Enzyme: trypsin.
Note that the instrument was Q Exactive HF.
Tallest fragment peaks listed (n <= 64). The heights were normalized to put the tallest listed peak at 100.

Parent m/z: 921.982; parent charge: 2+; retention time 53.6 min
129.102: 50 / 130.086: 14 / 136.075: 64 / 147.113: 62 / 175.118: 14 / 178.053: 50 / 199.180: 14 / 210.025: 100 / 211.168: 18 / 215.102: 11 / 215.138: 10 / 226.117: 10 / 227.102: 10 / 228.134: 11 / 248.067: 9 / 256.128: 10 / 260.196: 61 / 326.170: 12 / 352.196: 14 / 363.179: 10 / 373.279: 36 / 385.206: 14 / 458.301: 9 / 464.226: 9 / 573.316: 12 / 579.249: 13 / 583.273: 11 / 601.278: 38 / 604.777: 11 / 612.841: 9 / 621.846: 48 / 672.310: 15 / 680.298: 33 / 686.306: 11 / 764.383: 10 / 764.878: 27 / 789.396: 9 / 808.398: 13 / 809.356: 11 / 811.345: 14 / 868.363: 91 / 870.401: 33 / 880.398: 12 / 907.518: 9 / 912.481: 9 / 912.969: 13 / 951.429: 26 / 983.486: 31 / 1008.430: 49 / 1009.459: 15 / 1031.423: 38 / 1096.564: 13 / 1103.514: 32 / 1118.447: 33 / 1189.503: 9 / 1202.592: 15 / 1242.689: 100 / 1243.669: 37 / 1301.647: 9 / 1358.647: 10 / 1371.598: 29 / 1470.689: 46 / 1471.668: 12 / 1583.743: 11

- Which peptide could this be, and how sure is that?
  LGVDTDPHTNTGYVIIK
Assignment confidence: almost certain
Could also be: -

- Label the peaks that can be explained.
  147.113  y1
260.196  y2
373.279  y3
907.518  y8
573.316  y10 2+
1242.689  y11
621.846  y11 2+
385.206  b4
601.278  b6
604.777  b12 2+
1371.598  b13
686.306  b13 2+
1470.689  b14
1583.743  b15
129.102  y1-H2O
130.086  y1-NH3
612.841  y11-H2O 2+
583.273  b6-H2O
912.969  p-H2O 2+
136.075  immonium Y

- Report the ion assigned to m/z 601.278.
  The peak at m/z 601.278 is the ion b6, which here means the first 6 residues (LGVDTD), charge 1+.

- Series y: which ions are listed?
  y1, y2, y3, y8, y10 and y11.